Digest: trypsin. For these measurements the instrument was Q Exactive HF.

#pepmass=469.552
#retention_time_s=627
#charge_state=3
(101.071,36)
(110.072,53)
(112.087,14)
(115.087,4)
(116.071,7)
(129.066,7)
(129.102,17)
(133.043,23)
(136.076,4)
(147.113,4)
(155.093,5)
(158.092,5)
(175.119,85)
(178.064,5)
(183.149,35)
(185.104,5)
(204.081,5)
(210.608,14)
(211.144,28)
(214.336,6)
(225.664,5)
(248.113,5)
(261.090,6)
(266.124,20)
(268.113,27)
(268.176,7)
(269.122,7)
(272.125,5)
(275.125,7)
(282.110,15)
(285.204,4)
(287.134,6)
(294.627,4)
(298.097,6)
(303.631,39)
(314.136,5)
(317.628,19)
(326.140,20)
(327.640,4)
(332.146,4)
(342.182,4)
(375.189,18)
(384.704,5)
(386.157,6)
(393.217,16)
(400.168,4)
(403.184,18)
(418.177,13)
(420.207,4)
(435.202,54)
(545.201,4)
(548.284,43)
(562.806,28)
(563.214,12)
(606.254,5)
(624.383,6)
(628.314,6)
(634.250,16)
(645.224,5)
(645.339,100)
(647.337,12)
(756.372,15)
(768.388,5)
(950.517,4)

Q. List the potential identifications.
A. AGHHC[+57.0215]AQPLMER (99%)

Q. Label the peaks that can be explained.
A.
y1: 175.119
y3: 435.202
y4: 548.284
y5: 645.339
b2: 129.066
b3: 266.124
b4: 403.184
b5: 563.214
b5(2+): 282.110
b6: 634.250
b6(2+): 317.628
y1-NH3: 158.092
y2-NH3: 287.134
y3-NH3: 418.177
y5-NH3: 628.314
y6-NH3: 756.372
b3-H2O: 248.113
b5-H2O: 545.201
a2: 101.071
a4: 375.189
a6: 606.254
internal PL-CO: 183.149
internal PL: 211.144
internal ME: 261.090
internal HH: 275.125
internal HC[+57.0215]: 298.097
internal GHH: 332.146
internal PLM: 342.182
H immonium: 110.072
R-NH3 immonium: 112.087
C(cam) immonium: 133.043

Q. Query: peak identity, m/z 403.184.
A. The m/z 403.184 peak is b4, meaning the first 4 residues (AGHH), charge 1+.

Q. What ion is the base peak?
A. mz=645.339; ion=y5; description=the last 5 residues (PLMER), charge 1+

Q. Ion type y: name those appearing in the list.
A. y1, y3, y4 and y5.